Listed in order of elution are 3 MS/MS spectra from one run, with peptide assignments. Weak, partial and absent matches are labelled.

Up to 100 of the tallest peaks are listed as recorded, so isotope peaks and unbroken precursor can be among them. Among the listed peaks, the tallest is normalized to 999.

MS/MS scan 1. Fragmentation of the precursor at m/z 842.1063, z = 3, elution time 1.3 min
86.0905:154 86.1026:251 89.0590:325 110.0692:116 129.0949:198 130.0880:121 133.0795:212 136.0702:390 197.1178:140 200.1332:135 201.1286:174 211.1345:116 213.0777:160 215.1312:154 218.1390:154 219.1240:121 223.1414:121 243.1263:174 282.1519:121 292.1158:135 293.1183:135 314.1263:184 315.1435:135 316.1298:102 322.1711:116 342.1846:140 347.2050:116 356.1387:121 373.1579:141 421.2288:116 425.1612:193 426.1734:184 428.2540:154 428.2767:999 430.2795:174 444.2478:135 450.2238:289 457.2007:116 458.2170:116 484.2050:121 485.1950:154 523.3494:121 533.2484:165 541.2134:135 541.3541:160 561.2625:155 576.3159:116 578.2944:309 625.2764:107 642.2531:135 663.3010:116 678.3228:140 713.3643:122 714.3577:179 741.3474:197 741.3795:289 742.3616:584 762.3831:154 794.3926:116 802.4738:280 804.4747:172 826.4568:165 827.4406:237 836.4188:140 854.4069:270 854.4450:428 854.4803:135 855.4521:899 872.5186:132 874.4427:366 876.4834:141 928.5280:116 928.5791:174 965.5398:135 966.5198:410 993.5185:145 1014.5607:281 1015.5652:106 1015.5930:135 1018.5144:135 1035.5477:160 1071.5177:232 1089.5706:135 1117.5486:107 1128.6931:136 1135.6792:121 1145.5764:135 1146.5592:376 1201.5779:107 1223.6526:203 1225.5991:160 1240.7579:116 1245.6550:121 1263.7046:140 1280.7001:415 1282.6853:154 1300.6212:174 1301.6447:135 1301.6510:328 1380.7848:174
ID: HLAQAGYIYQVGSGIYNFLPLAK picked at isotope +1 (very low); or HLAQAGYIYQVGSGIYN(+0.98)FLPLAK (very low)
Neutral mass: 2523.297 Da (M+1 peak)
Peak assignments, taking the likeliest candidate:
ion	m/z
imm. H	110.0692
y1-17	130.0880
y2-18	200.1332
y2-17	201.1286
y4	428.2767
y5	541.3541
b6-17	561.2625
b6	578.2944
a7	713.3643
b14-18^2	714.3577
b7	741.3795
y7	802.4738
y15-18^2	826.4568
b8-18	836.4188
b8	854.4450
b8 13C	855.4521
y8	965.5398
y18-17^2	993.5185
y10	1135.6792
b10	1145.5764
b12	1301.6510

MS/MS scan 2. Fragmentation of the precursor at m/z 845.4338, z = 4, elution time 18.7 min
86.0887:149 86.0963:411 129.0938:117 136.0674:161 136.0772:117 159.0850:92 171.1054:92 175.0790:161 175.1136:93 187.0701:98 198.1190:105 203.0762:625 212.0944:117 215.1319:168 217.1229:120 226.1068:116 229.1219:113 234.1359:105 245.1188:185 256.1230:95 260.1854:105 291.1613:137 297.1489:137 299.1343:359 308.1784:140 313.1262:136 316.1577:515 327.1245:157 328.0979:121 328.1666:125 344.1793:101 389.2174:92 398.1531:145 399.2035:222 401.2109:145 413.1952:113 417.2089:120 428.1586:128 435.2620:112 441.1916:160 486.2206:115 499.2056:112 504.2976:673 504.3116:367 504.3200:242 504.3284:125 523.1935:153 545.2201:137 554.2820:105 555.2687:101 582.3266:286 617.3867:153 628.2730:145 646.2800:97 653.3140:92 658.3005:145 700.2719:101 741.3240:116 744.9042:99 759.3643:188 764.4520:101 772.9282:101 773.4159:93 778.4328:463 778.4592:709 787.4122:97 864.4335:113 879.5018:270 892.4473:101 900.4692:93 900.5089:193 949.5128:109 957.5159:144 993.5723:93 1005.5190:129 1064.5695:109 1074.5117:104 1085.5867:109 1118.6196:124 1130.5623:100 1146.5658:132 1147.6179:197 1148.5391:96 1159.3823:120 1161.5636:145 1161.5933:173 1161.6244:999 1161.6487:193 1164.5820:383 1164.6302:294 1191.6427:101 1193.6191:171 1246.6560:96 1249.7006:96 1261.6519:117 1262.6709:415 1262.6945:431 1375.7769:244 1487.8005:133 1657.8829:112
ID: LGVEAEVHGIIGATENM(+57.02)IGPAAYKPDDILISK (very low); or LGVEAEVHGIIGATENMIGPAAYKPD(+57.02)DILISK (very low); or LGVEAEVHGIIGATENMIGPAAYKPDD(+57.02)ILISK (very low); or LGVEAEVHGIIGATE(+57.02)NMIGPAAYKPDDILISK (very low)
Neutral mass: 3377.706 Da
Peak assignments, taking the likeliest candidate:
ion	m/z
imm. L/I	86.0963
imm. Y	136.0772
b2	171.1054
y2-17	217.1229
y2	234.1359
b16-17^2	787.4122
b9	892.4473
y8	900.5089
b10	1005.5190
b22-18^2	1085.5867
b11	1118.6196
y10	1191.6427
b13	1246.6560
y11	1262.6945
y14	1487.8005

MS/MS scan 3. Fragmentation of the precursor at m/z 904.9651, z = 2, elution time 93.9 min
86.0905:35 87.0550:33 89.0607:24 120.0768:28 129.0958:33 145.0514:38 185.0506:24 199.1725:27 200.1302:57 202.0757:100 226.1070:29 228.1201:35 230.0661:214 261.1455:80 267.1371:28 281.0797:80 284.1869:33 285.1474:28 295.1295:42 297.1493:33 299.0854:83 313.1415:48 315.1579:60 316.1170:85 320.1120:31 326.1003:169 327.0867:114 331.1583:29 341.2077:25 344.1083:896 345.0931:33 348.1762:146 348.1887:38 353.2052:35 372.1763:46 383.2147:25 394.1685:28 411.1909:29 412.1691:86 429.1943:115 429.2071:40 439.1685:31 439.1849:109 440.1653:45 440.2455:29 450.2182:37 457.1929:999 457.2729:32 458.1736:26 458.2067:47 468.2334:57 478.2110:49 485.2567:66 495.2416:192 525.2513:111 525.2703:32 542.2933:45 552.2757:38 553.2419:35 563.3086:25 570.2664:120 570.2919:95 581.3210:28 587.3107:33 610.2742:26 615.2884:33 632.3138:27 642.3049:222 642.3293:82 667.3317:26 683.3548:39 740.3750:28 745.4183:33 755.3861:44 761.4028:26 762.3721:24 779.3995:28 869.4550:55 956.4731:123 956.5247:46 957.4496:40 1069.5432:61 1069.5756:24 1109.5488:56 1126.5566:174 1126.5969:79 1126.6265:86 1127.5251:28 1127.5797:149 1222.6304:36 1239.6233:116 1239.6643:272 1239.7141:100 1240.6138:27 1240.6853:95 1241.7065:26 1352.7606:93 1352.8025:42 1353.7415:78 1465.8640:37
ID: (+57.02)-DGNLIIGLSNIFFSNK (low); or D(+57.02)GNLIIGLSNIFFSNK (very low)
Neutral mass: 1807.916 Da
Peak assignments, taking the likeliest candidate:
ion	m/z
imm. N	87.0550
a2	202.0757
y2	261.1455
a3	316.1170
b3-18	326.1003
b3-17	327.0867
y3-17	331.1583
b3	344.1083
y3	348.1887
a4	429.2071
b4-18	439.1849
b4-17	440.1653
b4	457.1929
y4-17	478.2110
y4	495.2416
a5	542.2933
b5-18	552.2757
b5-17	553.2419
b5	570.2919
y5	642.3293
b6	683.3548
b7	740.3750
y6	755.3861
y7	869.4550
y8	956.4731
y9	1069.5756
y10-17	1109.5488
y10	1126.5969
y11-17	1222.6304
y11	1239.6643
y11 13C	1240.6853
y11 13C2	1241.7065
y12	1352.7606
y12 13C	1353.7415
y13	1465.8640

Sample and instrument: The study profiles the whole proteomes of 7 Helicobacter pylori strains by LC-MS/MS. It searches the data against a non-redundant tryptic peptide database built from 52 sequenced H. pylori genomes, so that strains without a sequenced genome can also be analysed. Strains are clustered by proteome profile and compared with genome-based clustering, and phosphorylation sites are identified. Bacterial cell lysates digested with trypsin, with phosphopeptide analysis; LC-MS/MS on Q Exactive and TripleTOF 5600 instruments. Sample details: organism: Helicobacter pylori. The proteins had been digested by trypsin.